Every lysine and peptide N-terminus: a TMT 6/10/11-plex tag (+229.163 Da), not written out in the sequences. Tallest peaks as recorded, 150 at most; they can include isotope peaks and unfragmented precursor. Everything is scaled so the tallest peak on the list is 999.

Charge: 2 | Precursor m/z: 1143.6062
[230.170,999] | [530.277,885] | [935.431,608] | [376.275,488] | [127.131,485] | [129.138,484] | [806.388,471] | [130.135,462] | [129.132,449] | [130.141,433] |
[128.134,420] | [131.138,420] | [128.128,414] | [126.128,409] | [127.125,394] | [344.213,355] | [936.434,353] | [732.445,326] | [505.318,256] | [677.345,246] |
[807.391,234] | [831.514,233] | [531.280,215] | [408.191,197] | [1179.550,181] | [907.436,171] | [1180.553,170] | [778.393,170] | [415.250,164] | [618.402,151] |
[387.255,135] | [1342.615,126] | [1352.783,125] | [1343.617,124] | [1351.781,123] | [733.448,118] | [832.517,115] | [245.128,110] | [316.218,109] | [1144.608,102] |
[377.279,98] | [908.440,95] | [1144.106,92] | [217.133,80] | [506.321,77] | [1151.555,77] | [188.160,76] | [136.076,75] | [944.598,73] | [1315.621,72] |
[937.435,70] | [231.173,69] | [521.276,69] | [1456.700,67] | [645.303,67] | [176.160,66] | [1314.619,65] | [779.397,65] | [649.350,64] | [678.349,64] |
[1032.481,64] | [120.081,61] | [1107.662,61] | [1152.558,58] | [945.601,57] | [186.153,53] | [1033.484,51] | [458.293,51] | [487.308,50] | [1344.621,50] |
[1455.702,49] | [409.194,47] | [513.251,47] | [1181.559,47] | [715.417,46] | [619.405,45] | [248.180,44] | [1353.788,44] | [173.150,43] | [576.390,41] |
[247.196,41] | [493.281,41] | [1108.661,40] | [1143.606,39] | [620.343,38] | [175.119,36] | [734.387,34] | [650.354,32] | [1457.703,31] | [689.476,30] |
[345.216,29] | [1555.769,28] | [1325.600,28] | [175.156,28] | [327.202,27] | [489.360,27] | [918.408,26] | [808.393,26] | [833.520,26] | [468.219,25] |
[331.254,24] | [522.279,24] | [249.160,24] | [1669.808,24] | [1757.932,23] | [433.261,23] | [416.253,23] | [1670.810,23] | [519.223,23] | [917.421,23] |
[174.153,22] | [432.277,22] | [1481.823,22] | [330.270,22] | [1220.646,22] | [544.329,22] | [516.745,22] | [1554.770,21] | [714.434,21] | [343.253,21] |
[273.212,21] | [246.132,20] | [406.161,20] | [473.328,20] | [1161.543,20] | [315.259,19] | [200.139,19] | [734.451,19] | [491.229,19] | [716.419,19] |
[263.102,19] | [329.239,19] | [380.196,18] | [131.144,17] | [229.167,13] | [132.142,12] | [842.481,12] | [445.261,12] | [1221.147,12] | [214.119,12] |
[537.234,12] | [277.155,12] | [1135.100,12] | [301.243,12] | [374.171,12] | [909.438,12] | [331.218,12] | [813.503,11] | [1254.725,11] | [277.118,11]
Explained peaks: 376.28 [y1 +K] | 505.32 [y2 +E] | 618.40 [y3 +I] | 732.45 [y4 +N] | 831.51 [y5 +V] | 944.60 [y6 +I] | 1107.66 [y7 +Y] | 1254.73 [y8 +F] | 1351.78 [y9 +P] | 344.21 [b1 +N] | 415.25 [b2 +A] | 530.28 [b3 +D] | 677.35 [b4 +F] | 806.39 [b5 +E] | 935.43 [b6 +E] | 1032.48 [b7 +P] | 1179.55 [b8 +F] | 1342.62 [b9 +Y] | 1455.70 [b10 +I] | 1554.77 [b11 +V] | 487.31 [y2-H2O] | 714.43 [y4-H2O] | 715.42 [y4-NH3] | 813.50 [y5-H2O] | 513.25 [b3-NH3] | 917.42 [b6-H2O] | 918.41 [b6-NH3] | 1161.54 [b8-H2O] | 1325.60 [b9-NH3] | 316.22 [a1] | 387.26 [a2] | 649.35 [a4] | 778.39 [a5] | 907.44 [a6] | 1151.56 [a8] | 1314.62 [a9] | 1135.10 [parent-NH3²⁺] | 1143.61 [parent²⁺] | 214.12 [internal VN] | 217.13 [internal PF-CO] | 245.13 [internal PF] | 249.16 [internal YI-CO] | 263.10 [internal DF] | 277.12 [internal FE] | 277.16 [internal YI] | 327.20 [internal IVN] | 374.17 [internal EPF] | 406.16 [internal FEE] | 408.19 [internal PFY] | 521.28 [internal PFYI] | 537.23 [internal EPFY] | 620.34 [internal PFYIV] | 734.39 [internal PFYIVN] | 120.08 [Imm-F] | 136.08 [Imm-Y] | 230.17 [intact tag] | 126.13 [reporter ion] | 127.13 [reporter ion] | 127.13 [reporter ion] | 128.13 [reporter ion] | 128.13 [reporter ion] | 129.13 [reporter ion] | 129.14 [reporter ion] | 130.14 [reporter ion] | 130.14 [reporter ion] | 131.14 [reporter ion] | 131.14 [reporter ion] | 132.14 [reporter ion M+1] | 231.17 [intact tag M+1] | 246.13 [internal PF M+1] | 345.22 [b1 M+1] | 377.28 [y1 M+1] | 409.19 [internal PFY M+1] | 416.25 [b2 M+1] | 506.32 [y2 M+1] | 522.28 [internal PFYI M+1] | 531.28 [b3 M+1] | 619.41 [y3 M+1] | 650.35 [a4 M+1] | 678.35 [b4 M+1] | 716.42 [y4-NH3 M+1] | 733.45 [y4 M+1] | 734.45 [y4 M+2] | 779.40 [a5 M+1] | 807.39 [b5 M+1] | 808.39 [b5 M+2] | 832.52 [y5 M+1] | 833.52 [y5 M+2] | 908.44 [a6 M+1] | 909.44 [a6 M+2] | 936.43 [b6 M+1] | 937.44 [b6 M+2] | 945.60 [y6 M+1] | 1033.48 [b7 M+1] | 1108.66 [y7 M+1] | 1144.11 [parent²⁺ M+1] | 1144.61 [parent²⁺ M+2] | 1152.56 [a8 M+1] | 1180.55 [b8 M+1] | 1181.56 [b8 M+2] | 1315.62 [a9 M+1] | 1343.62 [b9 M+1] | 1344.62 [b9 M+2] | 1352.78 [y9 M+1] | 1353.79 [y9 M+2] | 1456.70 [b10 M+1] | 1457.70 [b10 M+2] | 1555.77 [b11 M+1]
Ranking: {"NADFEEPFYIVNIEK": "99%"}
PTMs: only the fixed ones
Elemental formula: C101[13C]8H162N20[15N]2O31
Mass error: -0.3 ppm
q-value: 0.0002
Neutral mass: 2285.198 Da

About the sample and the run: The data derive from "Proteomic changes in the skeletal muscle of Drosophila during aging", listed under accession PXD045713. The sample analysed here came from Drosophila melanogaster. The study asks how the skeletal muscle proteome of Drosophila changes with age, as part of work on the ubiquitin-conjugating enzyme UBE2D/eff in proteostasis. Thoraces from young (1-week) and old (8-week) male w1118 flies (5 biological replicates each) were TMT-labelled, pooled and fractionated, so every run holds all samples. Recorded for this sample: run type: fraction series; strain: w1118; material: thorax (skeletal muscle), male; mixed conditions: age 1 week and 8 weeks; fraction: 15. The protease used was trypsin. These are HCD spectra acquired on Orbitrap Fusion.